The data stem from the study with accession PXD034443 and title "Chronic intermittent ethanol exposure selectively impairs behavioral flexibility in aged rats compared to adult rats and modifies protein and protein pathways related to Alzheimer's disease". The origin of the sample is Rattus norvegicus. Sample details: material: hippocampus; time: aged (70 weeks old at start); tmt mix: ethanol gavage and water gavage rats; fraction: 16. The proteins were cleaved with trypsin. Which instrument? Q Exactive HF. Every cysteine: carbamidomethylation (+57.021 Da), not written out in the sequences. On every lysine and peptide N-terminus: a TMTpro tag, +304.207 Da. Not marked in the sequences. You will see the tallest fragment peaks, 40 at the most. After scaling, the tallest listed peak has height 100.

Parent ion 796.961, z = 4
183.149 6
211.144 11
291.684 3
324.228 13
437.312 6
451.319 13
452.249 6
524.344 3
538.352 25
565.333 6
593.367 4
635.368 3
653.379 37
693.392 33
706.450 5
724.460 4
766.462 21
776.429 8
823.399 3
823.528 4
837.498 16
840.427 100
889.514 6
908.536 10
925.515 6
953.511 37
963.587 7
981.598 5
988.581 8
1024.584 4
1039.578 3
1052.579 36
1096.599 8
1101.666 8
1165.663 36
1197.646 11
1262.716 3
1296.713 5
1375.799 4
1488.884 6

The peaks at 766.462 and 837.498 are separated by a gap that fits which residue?
The two peaks differ by 71.036; this matches alanine (A), residue mass 71.037.

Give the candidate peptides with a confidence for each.
1) M[+15.9949]LQM[+15.9949]LVLPLIISSLVTGMAALDSK: 0.99

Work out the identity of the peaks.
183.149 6 internal LP-CO
211.144 11 internal LP
291.684 3 none
324.228 13 internal LPL
437.312 6 internal LPLI
451.319 13 y1
452.249 6 b1
524.344 3 internal PLIIS
538.352 25 y2
565.333 6 b2
593.367 4 none
635.368 3 y3-H2O
653.379 37 y3
693.392 33 b3
706.450 5 none
724.460 4 none
766.462 21 y4
776.429 8 b4-CH4SO
823.399 3 b4-NH3
823.528 4 none
837.498 16 y5
840.427 100 b4
889.514 6 b5-CH4SO
908.536 10 y6
925.515 6 a5
953.511 37 b5
963.587 7 none
981.598 5 none
988.581 8 b6-CH4SO
1024.584 4 a6
1039.578 3 y7
1052.579 36 b6
1096.599 8 y8
1101.666 8 b7-CH4SO
1165.663 36 b7
1197.646 11 y9
1262.716 3 b8
1296.713 5 y10
1375.799 4 b9
1488.884 6 b10

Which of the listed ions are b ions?
b1, b2, b3, b4, b5, b6, b7, b8, b9 and b10.

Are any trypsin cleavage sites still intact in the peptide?
It has none.

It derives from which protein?
Excitatory amino acid transporter 1 (Slc1a3, P24942), residues 91 to 114.

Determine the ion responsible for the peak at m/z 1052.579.
m/z 1052.579 is due to b6, that is, the first 6 residues (MLQMLV), charge 1+.